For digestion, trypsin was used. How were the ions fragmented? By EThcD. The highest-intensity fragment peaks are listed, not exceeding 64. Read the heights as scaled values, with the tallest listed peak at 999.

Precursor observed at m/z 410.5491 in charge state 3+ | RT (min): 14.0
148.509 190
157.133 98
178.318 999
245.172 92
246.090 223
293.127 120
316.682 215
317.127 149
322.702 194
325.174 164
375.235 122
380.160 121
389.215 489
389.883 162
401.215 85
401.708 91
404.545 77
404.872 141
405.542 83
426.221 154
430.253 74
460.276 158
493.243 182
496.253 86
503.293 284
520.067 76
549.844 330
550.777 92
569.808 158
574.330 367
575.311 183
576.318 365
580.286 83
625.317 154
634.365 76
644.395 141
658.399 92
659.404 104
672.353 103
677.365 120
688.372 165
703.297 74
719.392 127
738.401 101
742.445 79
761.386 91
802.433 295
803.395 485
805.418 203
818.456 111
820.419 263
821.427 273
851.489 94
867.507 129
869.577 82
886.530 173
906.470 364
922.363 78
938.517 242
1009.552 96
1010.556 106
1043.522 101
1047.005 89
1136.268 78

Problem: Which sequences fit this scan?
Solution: M(ox)GASILAQTHGK, probability 99%

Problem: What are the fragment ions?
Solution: 293.127 c(3), 325.174 z(3), 380.160 c(4), 389.215 prec-CH4SO^3, 404.545 prec-H2O^3, 404.872 prec-NH3^3, 426.221 z(4), 493.243 c(5), 550.777 c(11)^2, 625.317 z(6), 677.365 c(7), 738.401 z(7), 805.418 c(8), 851.489 z(8), 867.507 y(8), 906.470 c(9), 938.517 z(9), 1009.552 z(10), 1010.556 z(10)+H, 1043.522 c(10)

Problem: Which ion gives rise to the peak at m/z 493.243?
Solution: Assignment for m/z 493.243: c(5), i.e. the first 5 residues (MGASI), charge 1+.

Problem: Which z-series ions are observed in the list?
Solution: z3, z4, z6, z7, z8, z9 and z10.

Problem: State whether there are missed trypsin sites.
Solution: No site was missed.